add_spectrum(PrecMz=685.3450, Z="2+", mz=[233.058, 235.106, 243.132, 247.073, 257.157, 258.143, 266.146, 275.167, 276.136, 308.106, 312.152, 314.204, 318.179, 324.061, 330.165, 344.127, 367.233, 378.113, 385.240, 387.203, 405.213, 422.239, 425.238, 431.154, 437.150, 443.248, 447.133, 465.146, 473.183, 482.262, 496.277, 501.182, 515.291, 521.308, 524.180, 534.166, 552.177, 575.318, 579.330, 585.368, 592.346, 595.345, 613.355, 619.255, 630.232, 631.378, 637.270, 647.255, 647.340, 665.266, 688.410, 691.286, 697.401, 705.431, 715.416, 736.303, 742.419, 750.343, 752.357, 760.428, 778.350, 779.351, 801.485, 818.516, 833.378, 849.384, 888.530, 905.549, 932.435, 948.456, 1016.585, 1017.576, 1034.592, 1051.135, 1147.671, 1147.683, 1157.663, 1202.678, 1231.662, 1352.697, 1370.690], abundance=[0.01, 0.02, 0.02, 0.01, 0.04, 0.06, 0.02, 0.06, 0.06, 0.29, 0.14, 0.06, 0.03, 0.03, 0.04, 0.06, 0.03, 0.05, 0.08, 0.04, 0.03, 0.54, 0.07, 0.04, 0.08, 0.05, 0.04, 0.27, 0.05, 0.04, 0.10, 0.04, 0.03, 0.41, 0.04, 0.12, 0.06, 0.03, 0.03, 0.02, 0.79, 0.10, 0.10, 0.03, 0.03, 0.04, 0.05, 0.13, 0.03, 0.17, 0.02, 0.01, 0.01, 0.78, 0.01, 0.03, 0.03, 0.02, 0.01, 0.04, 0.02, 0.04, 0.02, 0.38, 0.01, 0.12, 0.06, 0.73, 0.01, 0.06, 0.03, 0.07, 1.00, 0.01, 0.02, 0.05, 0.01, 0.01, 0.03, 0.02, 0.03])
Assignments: 275.167 y2 | 422.239 y3 | 521.308 y4 | 592.346 y5 | 705.431 y6 | 818.516 y7 | 905.549 y8 | 1034.592 y9 | 1147.671 y10 | 465.146 b3 | 552.177 b4 | 665.266 b5 | 778.350 b6 | 849.384 b7 | 948.456 b8 | 258.143 y2-NH3 | 405.213 y3-NH3 | 575.318 y5-NH3 | 688.410 y6-NH3 | 801.485 y7-NH3 | 888.530 y8-NH3 | 1016.585 y9-H2O | 1017.576 y9-NH3 | 447.133 b3-H2O | 534.166 b4-H2O | 647.255 b5-H2O | 308.106 a2 | 437.150 a3 | 637.270 a5 | 243.132 internal IE | 276.136 internal FQ | 318.179 internal AVF | 330.165 internal IES | 443.248 internal IESL
Suggested sequence: C[Cysteinyl]IESLIAVFQK (high)
Formula: C60H100N14O18S2
Theoretical neutral mass: 1368.6781 Da
Error: -2.0 ppm
Bonds covered: 9 of 10
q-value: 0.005
Species: Homo sapiens
Neutral mass: 1368.675 Da

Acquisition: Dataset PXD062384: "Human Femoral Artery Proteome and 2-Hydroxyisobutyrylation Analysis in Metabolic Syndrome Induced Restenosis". Organism of origin: Homo sapiens. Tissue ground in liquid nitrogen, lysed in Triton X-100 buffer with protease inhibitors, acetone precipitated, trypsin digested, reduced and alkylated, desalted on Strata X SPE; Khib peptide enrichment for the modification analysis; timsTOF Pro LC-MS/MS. Digestion was done with trypsin. Mass spectrometer: timsTOF Pro. Where isotope peaks gave a fragment's charge, it was converted to its singly charged m/z.